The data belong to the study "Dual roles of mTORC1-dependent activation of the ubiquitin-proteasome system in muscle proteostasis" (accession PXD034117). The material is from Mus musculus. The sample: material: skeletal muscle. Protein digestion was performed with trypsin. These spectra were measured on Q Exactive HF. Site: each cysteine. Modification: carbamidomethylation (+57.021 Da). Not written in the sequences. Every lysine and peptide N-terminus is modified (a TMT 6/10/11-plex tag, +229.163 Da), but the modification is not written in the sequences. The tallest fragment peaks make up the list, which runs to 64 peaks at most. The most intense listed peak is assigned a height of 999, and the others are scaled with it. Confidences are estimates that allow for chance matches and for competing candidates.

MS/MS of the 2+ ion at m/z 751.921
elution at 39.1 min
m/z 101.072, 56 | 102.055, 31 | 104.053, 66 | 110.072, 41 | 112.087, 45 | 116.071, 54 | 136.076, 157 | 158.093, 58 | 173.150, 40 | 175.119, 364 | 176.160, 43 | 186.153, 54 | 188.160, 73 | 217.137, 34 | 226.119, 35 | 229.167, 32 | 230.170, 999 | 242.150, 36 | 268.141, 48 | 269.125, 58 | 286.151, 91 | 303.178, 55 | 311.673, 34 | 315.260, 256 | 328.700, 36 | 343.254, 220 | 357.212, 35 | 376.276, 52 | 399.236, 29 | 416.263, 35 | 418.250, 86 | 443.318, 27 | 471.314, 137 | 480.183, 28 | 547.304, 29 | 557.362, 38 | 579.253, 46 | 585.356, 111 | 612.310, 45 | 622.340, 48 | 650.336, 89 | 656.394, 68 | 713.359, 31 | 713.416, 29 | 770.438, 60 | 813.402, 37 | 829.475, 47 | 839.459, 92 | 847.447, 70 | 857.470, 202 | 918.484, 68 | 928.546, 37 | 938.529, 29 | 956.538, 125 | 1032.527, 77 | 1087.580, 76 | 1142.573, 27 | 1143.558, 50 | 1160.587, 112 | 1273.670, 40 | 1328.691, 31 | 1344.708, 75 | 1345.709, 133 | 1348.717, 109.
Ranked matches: {"IQNAGGSVMIQR": "99%"}
Modifications: only the fixed ones
Theoretical neutral mass: 1501.8238 Da
Cleavages seen: 11 of 11
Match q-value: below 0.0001
Precursor neutral mass: 1501.827 Da
Labelled peaks:
  101.072 Q immonium
  104.053 M immonium
  112.087 R-NH3 immonium
  158.093 y1-NH3
  175.119 y1
  230.170 cleaved tag
  242.150 internal IQ
  286.151 y2-NH3
  303.178 y2
  315.260 a1
  343.254 b1
  399.236 y3-NH3
  416.263 y3
  443.318 a2
  471.314 b2
  547.304 y4
  557.362 a3
  585.356 b3
  656.394 b4
  713.416 b5
  770.438 b6
  829.475 a7
  839.459 b7-H2O
  847.447 y8
  857.470 b7
  918.484 y9
  928.546 a8
  938.529 b8-H2O
  956.538 b8
  1032.527 y10
  1087.580 b9
  1142.573 y11-H2O
  1143.558 y11-NH3
  1160.587 y11